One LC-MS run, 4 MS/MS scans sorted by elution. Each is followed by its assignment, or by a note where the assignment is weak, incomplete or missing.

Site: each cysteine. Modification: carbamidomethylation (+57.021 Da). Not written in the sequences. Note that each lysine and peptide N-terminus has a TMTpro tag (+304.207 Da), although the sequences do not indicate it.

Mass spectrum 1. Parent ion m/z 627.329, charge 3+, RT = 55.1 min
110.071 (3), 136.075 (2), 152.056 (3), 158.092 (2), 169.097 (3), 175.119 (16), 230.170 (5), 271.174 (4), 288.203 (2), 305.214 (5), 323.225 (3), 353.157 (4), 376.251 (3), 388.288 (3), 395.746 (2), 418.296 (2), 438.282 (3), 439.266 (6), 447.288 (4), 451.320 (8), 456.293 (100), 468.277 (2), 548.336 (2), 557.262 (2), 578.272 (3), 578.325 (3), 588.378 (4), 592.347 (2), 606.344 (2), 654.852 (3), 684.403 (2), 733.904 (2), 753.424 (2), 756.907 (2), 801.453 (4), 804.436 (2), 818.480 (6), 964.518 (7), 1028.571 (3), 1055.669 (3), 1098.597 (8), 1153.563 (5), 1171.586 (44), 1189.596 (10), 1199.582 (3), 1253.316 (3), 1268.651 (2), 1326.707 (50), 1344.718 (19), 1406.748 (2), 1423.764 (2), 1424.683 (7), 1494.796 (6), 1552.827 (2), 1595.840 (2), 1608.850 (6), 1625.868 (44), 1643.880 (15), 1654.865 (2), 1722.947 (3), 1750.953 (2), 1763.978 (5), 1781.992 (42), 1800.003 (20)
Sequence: AATNRPNS[Phospho]IDPALR
Estimated confidence: firm, 99%
Bond coverage: 8 of 13 | Neutral mass: 1878.965 Da
Ion assignments:
  158.092 y1-NH3
  169.097 int. PA
  175.119 y1
  271.174 y2-NH3
  288.203 y2
  305.214 tag ion
  376.251 b1
  438.282 y4-H2O
  439.266 y4-NH3
  447.288 b2
  456.293 y4
  548.336 b3
  606.344 b9-H3PO4++
  684.403 y6
  753.424 y7-H3PO4
  801.453 b5-NH3
  804.436 b13-H3PO4++
  818.480 b5
  964.518 y9-H3PO4
  1098.597 b8-H3PO4
  1326.707 b10-H3PO4
  1406.748 y13-H3PO4
  1423.764 b11-H3PO4
  1424.683 b10
  1494.796 b12-H3PO4

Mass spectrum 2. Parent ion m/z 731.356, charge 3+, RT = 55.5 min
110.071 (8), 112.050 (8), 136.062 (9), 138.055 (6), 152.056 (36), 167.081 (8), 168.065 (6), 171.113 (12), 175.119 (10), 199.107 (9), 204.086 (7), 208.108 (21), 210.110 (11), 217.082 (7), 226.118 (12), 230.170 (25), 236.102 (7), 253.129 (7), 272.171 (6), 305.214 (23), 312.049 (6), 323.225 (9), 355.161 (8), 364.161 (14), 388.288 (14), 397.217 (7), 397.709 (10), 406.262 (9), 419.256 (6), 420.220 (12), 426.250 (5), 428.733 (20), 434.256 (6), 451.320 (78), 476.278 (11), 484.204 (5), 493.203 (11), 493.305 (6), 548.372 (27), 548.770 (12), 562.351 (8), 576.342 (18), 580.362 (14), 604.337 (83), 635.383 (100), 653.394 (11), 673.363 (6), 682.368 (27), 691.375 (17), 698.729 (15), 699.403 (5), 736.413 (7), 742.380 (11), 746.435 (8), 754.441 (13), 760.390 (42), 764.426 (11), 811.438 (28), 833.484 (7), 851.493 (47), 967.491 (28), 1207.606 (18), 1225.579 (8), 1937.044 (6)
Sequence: unknown
Neutral mass: 2191.046 Da

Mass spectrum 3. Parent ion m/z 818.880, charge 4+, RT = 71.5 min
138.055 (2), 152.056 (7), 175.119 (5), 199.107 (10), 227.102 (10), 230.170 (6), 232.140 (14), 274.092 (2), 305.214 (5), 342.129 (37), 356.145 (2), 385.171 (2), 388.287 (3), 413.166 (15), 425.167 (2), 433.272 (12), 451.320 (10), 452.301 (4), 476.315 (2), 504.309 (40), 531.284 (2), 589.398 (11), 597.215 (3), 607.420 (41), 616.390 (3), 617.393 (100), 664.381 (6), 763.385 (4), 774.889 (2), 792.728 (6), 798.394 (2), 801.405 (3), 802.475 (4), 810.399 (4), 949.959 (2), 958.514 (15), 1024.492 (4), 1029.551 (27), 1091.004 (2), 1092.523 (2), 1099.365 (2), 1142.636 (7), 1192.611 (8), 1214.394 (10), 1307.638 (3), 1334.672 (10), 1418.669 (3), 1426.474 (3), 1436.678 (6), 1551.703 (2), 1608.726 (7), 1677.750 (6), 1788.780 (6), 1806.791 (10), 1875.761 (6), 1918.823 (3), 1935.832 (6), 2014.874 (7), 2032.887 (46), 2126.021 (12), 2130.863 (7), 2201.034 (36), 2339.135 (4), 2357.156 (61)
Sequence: QAIPEDAIPEES[Phospho]GDEDEEDPDKR
Estimated confidence: firm, 99%
Bond coverage: 13 of 22 | Neutral mass: 3271.491 Da
Ion assignments:
  175.119 y1
  199.107 int. PE-CO
  227.102 int. PE
  305.214 tag ion
  342.129 int. PED
  356.145 int. PEE
  413.166 int. PEDA
  433.272 b1
  476.315 a2
  504.309 b2
  589.398 a3
  607.420 y2
  617.393 b3
  802.475 y4-NH3
  958.514 b6
  1029.551 b7
  1142.636 b8
  1192.611 y7
  1307.638 y8
  1418.669 y9-H2O
  1436.678 y9
  1551.703 y10
  1608.726 y11
  1677.750 y12-H3PO4
  1806.791 y13-H3PO4
  1935.832 y14-H3PO4
  2032.887 y15-H3PO4
  2130.863 y15

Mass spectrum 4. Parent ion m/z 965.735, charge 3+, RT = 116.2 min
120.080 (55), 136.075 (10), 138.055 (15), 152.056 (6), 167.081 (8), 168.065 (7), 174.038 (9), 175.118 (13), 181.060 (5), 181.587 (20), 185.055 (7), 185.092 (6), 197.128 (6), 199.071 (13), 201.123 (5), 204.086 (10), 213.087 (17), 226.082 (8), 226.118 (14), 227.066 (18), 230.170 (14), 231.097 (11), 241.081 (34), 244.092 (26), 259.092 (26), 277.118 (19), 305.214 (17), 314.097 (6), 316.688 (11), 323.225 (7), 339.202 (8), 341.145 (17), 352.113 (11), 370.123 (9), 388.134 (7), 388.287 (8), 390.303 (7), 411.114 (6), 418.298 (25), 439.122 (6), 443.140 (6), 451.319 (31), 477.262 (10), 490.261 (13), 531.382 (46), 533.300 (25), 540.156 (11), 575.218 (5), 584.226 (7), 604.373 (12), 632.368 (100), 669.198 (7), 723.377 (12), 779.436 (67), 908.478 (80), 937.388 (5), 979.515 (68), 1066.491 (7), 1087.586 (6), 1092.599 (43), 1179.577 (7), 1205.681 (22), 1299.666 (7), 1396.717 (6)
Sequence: GGNVFEALIQDDS[Phospho]EEEEEEEEN
Estimated confidence: good, 90%
Bond coverage: 7 of 21 | Neutral mass: 2894.183 Da
Ion assignments:
  120.080 imm. F
  231.097 int. EE-CO
  241.081 int. EE-H2O
  244.092 y2-H2O
  259.092 int. EE
  277.118 int. FE
  305.214 tag ion
  370.123 int. EEE-H2O
  388.134 int. EEE
  533.300 b3
  604.373 a4
  632.368 b4
  779.436 b5
  908.478 b6
  979.515 b7
  1092.599 b8
  1205.681 b9

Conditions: The sample derives from Mus musculus. Protease: trypsin. Mass spectrometer: Orbitrap Fusion Lumos.